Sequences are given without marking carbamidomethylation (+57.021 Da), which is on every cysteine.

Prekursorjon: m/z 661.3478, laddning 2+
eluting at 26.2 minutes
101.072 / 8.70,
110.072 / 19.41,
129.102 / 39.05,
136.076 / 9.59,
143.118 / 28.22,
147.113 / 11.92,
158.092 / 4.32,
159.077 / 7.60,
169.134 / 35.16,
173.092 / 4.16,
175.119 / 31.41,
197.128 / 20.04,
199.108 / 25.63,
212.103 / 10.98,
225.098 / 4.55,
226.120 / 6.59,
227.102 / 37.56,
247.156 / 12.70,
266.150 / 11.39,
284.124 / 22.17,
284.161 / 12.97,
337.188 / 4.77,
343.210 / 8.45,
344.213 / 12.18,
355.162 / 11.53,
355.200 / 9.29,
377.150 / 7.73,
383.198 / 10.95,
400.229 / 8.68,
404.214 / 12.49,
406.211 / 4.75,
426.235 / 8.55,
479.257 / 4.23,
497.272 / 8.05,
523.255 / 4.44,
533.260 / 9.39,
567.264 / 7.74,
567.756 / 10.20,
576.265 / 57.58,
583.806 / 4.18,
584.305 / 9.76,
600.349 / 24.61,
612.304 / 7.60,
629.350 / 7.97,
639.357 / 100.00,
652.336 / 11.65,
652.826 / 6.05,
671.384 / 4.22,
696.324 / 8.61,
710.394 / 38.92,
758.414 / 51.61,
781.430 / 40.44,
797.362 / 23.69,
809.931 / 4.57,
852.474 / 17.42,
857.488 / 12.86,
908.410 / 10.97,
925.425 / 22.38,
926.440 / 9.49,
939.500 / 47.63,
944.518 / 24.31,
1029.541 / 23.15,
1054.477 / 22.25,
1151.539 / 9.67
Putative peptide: DAPVSAAAPAAPAGR (99%)
Modifications: none
Formula: C56H92N18O19
Explained intensity: 37%
Backbone bonds with an ion: 8 of 14
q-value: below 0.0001
Source protein: PD-(D/E)XK endonuclease-like domain-containing protein (FRAAL2865, Q0RLU5)
Residues the ladder does not order: D1-P3, P9-A11, P12-G14
Labelled peaks:
y1-NH3: 158.09
a2: 159.08
y1: 175.12
internal-PAG: 226.12
internal-PVS-H2O: 266.15
b3: 284.12
internal-PVS: 284.16
internal-PAAP: 337.19
internal-APVS: 355.20
y4: 400.23
internal-PVSAA: 426.24
internal-PVSAAA: 497.27
b6-H2O: 523.26
a7: 584.31
b7: 612.30
y7: 639.36
parent-H2O 2+: 652.34
y8: 710.39
y9: 781.43
y10: 852.47
y11: 939.50
Looks chimeric with: GLPEQTYEAGEK (2+), giving y1 147.11, y4 404.21, y5 533.26, y6 696.32, y8 925.43

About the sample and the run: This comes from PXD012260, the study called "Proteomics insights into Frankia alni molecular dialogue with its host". The sample was prepared from Frankia alni ACN14a. The sample: strain: ACN14a. The digestion used trypsin. Analysis was carried out on Q Exactive.